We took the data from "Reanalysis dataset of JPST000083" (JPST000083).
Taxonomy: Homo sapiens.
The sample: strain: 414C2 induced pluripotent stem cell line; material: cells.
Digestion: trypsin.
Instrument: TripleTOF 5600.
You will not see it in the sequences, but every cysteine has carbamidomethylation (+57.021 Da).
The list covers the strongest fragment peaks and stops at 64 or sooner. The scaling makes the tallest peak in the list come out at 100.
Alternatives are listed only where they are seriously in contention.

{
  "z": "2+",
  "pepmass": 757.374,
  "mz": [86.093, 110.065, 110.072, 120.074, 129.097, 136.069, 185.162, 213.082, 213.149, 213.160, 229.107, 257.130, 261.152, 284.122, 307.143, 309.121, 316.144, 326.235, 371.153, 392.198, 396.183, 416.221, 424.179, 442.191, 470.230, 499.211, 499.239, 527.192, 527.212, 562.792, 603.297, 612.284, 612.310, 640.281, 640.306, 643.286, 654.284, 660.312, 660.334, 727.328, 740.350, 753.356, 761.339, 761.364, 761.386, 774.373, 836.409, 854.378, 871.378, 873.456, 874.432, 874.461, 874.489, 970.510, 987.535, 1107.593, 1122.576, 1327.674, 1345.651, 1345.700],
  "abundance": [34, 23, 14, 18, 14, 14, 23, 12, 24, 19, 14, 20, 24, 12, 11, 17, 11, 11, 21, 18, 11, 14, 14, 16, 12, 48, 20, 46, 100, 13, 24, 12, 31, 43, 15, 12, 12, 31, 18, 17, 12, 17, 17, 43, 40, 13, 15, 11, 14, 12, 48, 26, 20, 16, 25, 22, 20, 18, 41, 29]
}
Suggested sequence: [-17.0265]-QMFHIITGPNMGGK [99%]
Modifications: cyclisation to pyroglutamate on the N-terminus
Elemental formula: C67H104N18O18S2
Monoisotopic mass: 1512.7217 Da
Backbone bonds with an ion: 8 of 13
Protein: DNA mismatch repair protein Msh2 (MSH2, P43246)
Residues: 662-675
Measured neutral mass: 1512.733 Da
Order not fixed by the main ion series: Q1-F3, P9-N10, G12-K14
Interpreted peaks:
* 110.072 = H immonium
* 261.152 = y3
* 392.198 = y4
* 499.211 = a4
* 527.212 = b4
* 562.792 = y11^2
* 603.297 = y6
* 640.281 = b5
* 643.286 = y7-NH3
* 660.312 = y7
* 761.364 = y8
* 836.409 = b7-H2O
* 874.432 = y9
* 970.510 = y10-NH3
* 987.535 = y10